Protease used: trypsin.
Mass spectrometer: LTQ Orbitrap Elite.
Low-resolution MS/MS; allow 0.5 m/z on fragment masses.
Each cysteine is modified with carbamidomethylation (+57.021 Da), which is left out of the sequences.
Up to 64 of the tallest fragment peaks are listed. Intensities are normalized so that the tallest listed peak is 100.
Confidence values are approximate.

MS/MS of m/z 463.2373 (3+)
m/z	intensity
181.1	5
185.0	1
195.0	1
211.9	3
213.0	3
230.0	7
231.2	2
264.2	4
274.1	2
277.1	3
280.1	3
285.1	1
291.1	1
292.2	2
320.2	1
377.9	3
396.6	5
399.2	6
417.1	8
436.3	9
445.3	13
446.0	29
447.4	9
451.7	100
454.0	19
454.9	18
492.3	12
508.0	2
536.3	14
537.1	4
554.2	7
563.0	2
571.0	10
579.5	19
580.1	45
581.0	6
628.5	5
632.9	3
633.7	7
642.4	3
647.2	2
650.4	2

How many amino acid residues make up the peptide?
Peptide length = 12 residues.

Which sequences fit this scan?
DNSGM(ox)IDK(+4)NELK(+4), 99%

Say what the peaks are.
b2 at 230.0, y2 at 264.2, y6(2+) at 377.9, y9(2+) at 536.3, b10(2+) at 563.0, y10-H2O(2+) at 571.0, y10(2+) at 580.1

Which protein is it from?
Programmed cell death protein 6 (PDCD6, O75340), residues 105 to 116.

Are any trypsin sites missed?
None present.

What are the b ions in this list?
b2 and b10.